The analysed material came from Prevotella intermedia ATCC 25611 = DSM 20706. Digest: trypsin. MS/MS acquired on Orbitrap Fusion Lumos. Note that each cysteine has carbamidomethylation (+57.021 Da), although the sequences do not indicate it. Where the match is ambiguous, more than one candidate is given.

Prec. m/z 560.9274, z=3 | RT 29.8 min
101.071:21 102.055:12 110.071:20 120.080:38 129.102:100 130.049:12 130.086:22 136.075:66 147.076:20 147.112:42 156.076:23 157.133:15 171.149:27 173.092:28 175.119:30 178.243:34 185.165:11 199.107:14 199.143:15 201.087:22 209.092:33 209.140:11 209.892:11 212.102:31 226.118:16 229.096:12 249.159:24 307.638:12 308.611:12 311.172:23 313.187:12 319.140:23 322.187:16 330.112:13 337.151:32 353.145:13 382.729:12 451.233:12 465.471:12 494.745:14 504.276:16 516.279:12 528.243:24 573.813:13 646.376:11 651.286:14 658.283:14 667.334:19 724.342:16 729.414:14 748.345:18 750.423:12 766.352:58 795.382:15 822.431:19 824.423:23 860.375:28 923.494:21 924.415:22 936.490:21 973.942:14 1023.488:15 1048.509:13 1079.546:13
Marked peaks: 156.076 (y1), 319.140 (y2), 724.342 (y5), 795.382 (y6), 924.415 (y7), 1023.488 (y8), 667.334 (y11^2), 201.087 (b2), 658.283 (b6), 330.112 (b3-H2O), 173.092 (a2), 311.172 (internal PNV), 313.187 (internal NVV), 102.055 (E immonium), 110.071 (H immonium), 136.075 (Y immonium)
ID: AEM[+15.9949]PNVVEAYNKYH
Chance of being right: 0.99
Modifications: oxidation on M3
Calculated mass: 1679.7614 Da
Explained intensity: 25%
Bonds covered: 8 of 13
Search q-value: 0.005
Observed mass: 1679.760 Da
Termini: one end was not made by the enzyme
Residues whose order the peaks leave open: A1-E2, P4-V6, Y10-K12